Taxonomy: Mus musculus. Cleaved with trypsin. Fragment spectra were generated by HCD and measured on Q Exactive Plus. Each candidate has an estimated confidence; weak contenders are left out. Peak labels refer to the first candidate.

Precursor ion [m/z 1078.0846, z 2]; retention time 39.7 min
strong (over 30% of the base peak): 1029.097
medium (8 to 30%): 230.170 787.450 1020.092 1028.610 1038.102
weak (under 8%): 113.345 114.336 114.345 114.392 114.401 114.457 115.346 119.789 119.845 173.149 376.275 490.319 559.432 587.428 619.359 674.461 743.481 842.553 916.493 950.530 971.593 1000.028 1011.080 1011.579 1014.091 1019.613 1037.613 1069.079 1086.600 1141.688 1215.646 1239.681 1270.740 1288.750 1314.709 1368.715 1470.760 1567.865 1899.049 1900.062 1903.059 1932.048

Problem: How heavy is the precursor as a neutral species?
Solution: 2154.155 Da, i.e. (m/z − 1.00728) × 2.

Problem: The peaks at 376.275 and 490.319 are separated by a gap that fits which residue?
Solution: The residue mass of asparagine (N) is 114.043, which matches the gap of 114.044.

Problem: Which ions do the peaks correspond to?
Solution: 230.17 is tag ion, 376.28 is y1, 490.32 is y2, 559.43 is a1, 587.43 is b1, 619.36 is y3, 674.46 is b2, 743.48 is b3-H3PO4, 787.45 is y5, 842.55 is b4-H3PO4, 916.49 is y6, 971.59 is b5-H3PO4, 1028.61 is b6-H3PO4, 1029.10 is precursor-H3PO4++, 1069.08 is precursor-H2O++, 1086.60 is y8, 1141.69 is b7-H3PO4, 1215.65 is y9, 1239.68 is b7, 1270.74 is b8-H3PO4, 1314.71 is y10, 1368.72 is b8, 1470.76 is y12-H3PO4, 1567.87 is b11-H3PO4

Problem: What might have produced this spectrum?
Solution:
- (tmt)-K(tmt)SS(ph)VEGLEPAENK(tmt) | good